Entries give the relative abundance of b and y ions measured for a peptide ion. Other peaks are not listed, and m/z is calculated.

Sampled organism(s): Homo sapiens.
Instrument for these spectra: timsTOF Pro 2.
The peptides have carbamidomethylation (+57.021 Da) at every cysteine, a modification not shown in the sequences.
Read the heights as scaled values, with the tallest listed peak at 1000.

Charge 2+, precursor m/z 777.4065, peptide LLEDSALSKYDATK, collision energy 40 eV
227.175, 1000 [b2]; 319.198, 591 [y3]; 434.225, 682 [y4]; 471.245, 582 [b4]; 597.288, 854 [y5]; 629.314, 273 [b6]; 725.383, 545 [y6]; 742.398, 382 [b7];
812.415, 373 [y7]; 925.499, 509 [y8]; 996.536, 600 [y9]; 1083.568, 391 [y10]; 1120.589, 455 [b10]; 1198.595, 563 [y11]; 1235.615, 427 [b11]; 1306.652, 291 [b12];
1327.638, 82 [y12]; 1440.722, 364 [y13]

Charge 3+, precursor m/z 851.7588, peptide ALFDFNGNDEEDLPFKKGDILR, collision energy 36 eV
287.171, 486 [y5^2]; 332.197, 437 [b3]; 401.287, 380 [y3]; 447.224, 578 [b4]; 537.327, 620 [y9^2]; 573.336, 77 [y5]; 593.869, 641 [y10^2]; 594.292, 648 [b5];
701.430, 141 [y6]; 708.335, 324 [b6]; 780.425, 437 [y13^2]; 829.525, 521 [y7]; 837.938, 584 [y14^2]; 894.960, 331 [y15^2]; 923.471, 352 [y16^2]; 976.594, 528 [y8];
980.492, 1000 [y17^2]; 990.971, 416 [b17^2]; 994.427, 275 [b9]; 1054.026, 549 [y18^2]; 1111.540, 282 [y19^2]; 1123.469, 394 [b10]; 1185.074, 317 [y20^2]

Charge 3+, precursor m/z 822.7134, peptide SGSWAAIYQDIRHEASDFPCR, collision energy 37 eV
391.169, 252 [y6^2]; 418.172, 683 [b4]; 489.209, 829 [b5]; 560.246, 650 [b6]; 579.271, 577 [y4]; 637.788, 813 [y10^2]; 673.330, 504 [b7]; 694.330, 618 [y11^2];
743.365, 618 [b13^2]; 751.844, 602 [y12^2]; 807.887, 675 [b14^2]; 815.873, 1000 [y13^2]; 836.394, 406 [b8]; 852.367, 512 [y7]; 886.921, 553 [b16^2]; 897.405, 398 [y14^2];
944.435, 683 [b17^2]; 953.947, 463 [y15^2]; 964.452, 350 [b9]; 981.409, 488 [y8]; 989.465, 805 [y16^2]; 1024.984, 521 [y17^2]; 1118.024, 634 [y18^2]; 1161.540, 870 [y19^2];
1348.664, 870 [b12]

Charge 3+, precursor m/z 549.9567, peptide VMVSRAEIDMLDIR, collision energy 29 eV
231.116, 286 [b2]; 288.203, 392 [y2]; 403.230, 236 [y3]; 438.236, 603 [y7^2]; 501.258, 377 [b9^2]; 516.314, 367 [y4]; 623.320, 422 [b11^2]; 644.355, 392 [b6];
647.354, 352 [y5]; 659.843, 719 [y11^2]; 709.377, 945 [y12^2]; 762.381, 317 [y6]; 773.397, 372 [b7]; 774.897, 1000 [y13^2]; 875.466, 121 [y7]; 886.482, 95 [b8];
1001.508, 302 [b9]; 1075.545, 276 [y9]; 1132.549, 226 [b10]

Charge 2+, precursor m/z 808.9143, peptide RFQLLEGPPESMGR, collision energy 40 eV
450.213, 1000 [y4]; 545.319, 904 [b4]; 787.446, 832 [b6]; 830.383, 626 [y8]; 844.468, 590 [b7]; 959.425, 663 [y9]; 1038.573, 157 [b9]; 1167.616, 530 [b10];
1185.593, 735 [y11]; 1385.688, 759 [b12]

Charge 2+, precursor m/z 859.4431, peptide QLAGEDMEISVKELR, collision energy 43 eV
242.150, 646 [b2]; 288.203, 663 [y2]; 313.187, 718 [b3]; 417.246, 1000 [y3]; 499.251, 210 [b5]; 545.341, 182 [y4]; 614.278, 293 [b6]; 644.409, 282 [y5];
731.441, 680 [y6]; 745.319, 271 [b7]; 844.525, 309 [y7]; 874.361, 558 [b8]; 973.568, 619 [y8]; 1104.608, 398 [y9]; 1219.635, 492 [y10]; 1301.641, 188 [b12];
1348.678, 265 [y11]; 1405.699, 204 [y12]; 1476.736, 470 [y13]

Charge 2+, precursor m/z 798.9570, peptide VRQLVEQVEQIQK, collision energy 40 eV
388.255, 824 [y3]; 516.314, 1000 [y4]; 596.388, 916 [b5]; 725.430, 235 [b6]; 853.489, 714 [b7]; 952.557, 496 [b8]; 1001.526, 563 [y8]; 1081.600, 403 [b9];
1209.659, 454 [b10]; 1322.743, 84 [b11]; 1450.801, 378 [b12]

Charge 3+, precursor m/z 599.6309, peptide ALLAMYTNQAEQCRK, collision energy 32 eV
298.213, 325 [b3]; 369.250, 321 [b4]; 463.245, 479 [y3]; 517.246, 295 [y8^2]; 567.770, 791 [y9^2]; 649.301, 423 [y10^2]; 714.822, 1000 [y11^2]; 720.346, 248 [y5];
750.340, 419 [y12^2]; 791.383, 235 [y6]; 806.882, 376 [y13^2]; 919.441, 265 [y7]; 1033.484, 252 [y8]; 1134.532, 184 [y9]; 1297.595, 226 [y10]

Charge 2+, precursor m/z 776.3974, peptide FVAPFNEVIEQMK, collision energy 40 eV
247.144, 950 [b2]; 278.153, 707 [y2]; 318.181, 434 [b3]; 406.212, 818 [y3]; 535.254, 646 [y4]; 648.339, 697 [y5]; 747.407, 768 [y6]; 876.450, 576 [y7];
990.492, 1000 [y8]; 1137.561, 465 [y9]; 1234.614, 657 [y10]; 1305.651, 263 [y11]

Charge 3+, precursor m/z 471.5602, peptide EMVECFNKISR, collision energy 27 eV
261.090, 569 [b2]; 262.151, 359 [y2]; 375.235, 436 [y3]; 382.724, 487 [y6^2]; 462.740, 1000 [y7^2]; 503.330, 272 [y4]; 527.261, 646 [y8^2]; 576.795, 831 [y9^2];
617.373, 518 [y5]; 642.315, 487 [y10^2]; 649.232, 318 [b5]; 764.441, 446 [y6]; 924.472, 231 [y7]; 1053.515, 328 [y8]

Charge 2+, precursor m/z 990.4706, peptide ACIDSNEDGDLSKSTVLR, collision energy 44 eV
488.319, 765 [y4]; 575.351, 721 [y5]; 1190.638, 471 [y11]; 1277.495, 868 [b12]; 1319.680, 162 [y12]; 1635.782, 1000 [y15]

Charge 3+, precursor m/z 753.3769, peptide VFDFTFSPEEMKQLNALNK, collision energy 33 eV
247.144, 228 [b2]; 362.171, 309 [b3]; 445.277, 66 [y4]; 509.239, 162 [b4]; 530.303, 231 [y9^2]; 559.320, 202 [y5]; 594.824, 286 [y10^2]; 610.287, 147 [b5];
707.872, 330 [y12^2]; 751.388, 358 [y13^2]; 757.356, 133 [b6]; 800.462, 64 [y7]; 824.922, 286 [y14^2]; 850.405, 142 [b14^2]; 875.446, 459 [y15^2]; 928.557, 139 [y8];
942.945, 275 [b16^2]; 948.980, 303 [y16^2]; 999.487, 330 [b17^2]; 1006.493, 1000 [y17^2]; 1056.509, 168 [b18^2]; 1059.598, 153 [y9]; 1080.027, 315 [y18^2]

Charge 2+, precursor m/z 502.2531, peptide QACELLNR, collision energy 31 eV
289.162, 1000 [y2]; 402.246, 813 [y3]; 515.330, 692 [y4]; 644.373, 989 [y5]; 715.344, 692 [b6]; 875.440, 549 [y7]